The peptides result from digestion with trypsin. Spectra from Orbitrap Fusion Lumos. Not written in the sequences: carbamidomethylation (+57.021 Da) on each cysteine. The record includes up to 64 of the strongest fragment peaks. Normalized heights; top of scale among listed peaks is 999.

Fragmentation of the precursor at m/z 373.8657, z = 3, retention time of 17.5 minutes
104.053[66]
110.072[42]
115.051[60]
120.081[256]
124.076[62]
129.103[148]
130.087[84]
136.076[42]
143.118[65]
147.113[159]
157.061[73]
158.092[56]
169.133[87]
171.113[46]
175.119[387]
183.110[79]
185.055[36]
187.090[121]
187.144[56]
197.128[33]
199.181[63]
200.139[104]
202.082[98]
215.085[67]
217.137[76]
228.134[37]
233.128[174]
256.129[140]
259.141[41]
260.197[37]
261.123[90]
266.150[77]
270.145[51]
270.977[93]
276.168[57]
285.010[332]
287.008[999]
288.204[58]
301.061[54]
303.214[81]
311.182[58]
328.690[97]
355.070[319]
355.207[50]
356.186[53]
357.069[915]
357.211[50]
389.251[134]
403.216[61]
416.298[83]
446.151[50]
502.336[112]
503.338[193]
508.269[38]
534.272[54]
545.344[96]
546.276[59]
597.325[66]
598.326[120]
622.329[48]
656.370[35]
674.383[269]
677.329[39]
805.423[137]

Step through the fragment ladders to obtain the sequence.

For precursor m/z 373.8657 and charge 3+: neutral mass 1118.575 Da.

Starting from water plus a proton (19.018), the y series reads from the C-terminus:
y1 147.113: +128.095 = K
y2 303.214: +156.101 = R
y3 416.298: +113.084 = L/I
y4 545.344: +129.046 = E
y5 674.383: +129.039 = E
y6 805.423: +131.040 = M
Subtracting the last y ion from MH+: 314.16 = possibly K + W (order not shown)

Reading, N- to C-terminus: <314.16>MEELRK (unresolved stretches are given as masses). L = Leu or Ile.

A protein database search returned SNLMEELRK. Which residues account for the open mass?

Gap 314.16 -> SNL (314.159)
The whole peptide comes to 1118.575 Da, against 1118.575 measured.

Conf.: high
Ion assignments: [(674.383, "y5+"), (147.113, "y1+"), (129.103, "y1-H2O+"), (805.423, "y6+"), (200.139, "y3-NH3++"), (202.082, "b2+"), (328.690, "y5-H2O++"), (545.344, "y4+"), (130.087, "y1-NH3+"), (416.298, "y3+"), (303.214, "y2+"), (104.053, "M immonium"), (403.216, "y6++"), (508.269, "y8-NH3++"), (185.055, "b2-NH3+"), (656.370, "y5-H2O+")]